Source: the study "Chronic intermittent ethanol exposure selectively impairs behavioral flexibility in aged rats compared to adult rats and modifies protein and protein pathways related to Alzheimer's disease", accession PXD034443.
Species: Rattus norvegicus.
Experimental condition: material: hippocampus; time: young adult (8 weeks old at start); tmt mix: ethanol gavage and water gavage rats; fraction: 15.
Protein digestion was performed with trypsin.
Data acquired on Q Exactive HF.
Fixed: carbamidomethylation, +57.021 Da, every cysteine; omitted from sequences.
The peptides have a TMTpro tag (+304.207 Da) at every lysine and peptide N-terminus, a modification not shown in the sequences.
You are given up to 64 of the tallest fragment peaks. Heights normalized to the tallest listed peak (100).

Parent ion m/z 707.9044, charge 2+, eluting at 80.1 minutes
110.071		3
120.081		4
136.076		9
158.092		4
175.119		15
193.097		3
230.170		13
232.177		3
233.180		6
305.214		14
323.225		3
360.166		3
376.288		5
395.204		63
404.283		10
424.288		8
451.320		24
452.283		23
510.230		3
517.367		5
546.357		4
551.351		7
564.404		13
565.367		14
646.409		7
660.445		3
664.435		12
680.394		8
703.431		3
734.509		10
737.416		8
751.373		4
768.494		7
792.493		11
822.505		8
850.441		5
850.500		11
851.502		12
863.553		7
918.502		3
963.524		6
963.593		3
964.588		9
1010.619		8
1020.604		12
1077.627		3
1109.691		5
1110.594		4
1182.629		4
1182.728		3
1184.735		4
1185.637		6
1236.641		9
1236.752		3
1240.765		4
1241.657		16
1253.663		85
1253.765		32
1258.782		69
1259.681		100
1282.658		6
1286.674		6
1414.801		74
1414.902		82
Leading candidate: FLVQLDGYR (0.99)
Molecular formula: C60[13C]7H104N14[15N]2O17
Calculated mass: 1413.7941 Da
Precursor error: +0.1 ppm
Backbone bonds with an ion: 8 of 8
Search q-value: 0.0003
Neutral mass: 1413.794 Da
Matched peaks: {"y1": 175.119, "y3": 395.204, "y4": 510.230, "y6": 751.373, "y7": 850.441, "y8": 963.524, "b1": 452.283, "b2": 565.367, "b3": 664.435, "b4": 792.493, "b6": 1020.604, "b7": 1077.627, "y1-NH3": 158.092, "a1": 424.288, "p": 1414.801, "immonium F": 120.081, "immonium Y": 136.076, "intact tag": 305.214}
Looks chimeric with: VLEGFIK (2+, m/z 707.45): y1 451.320, b2 517.367, y2 564.404, b3 646.409, b4 703.431, y4 768.494, b5 850.500, y6 1010.619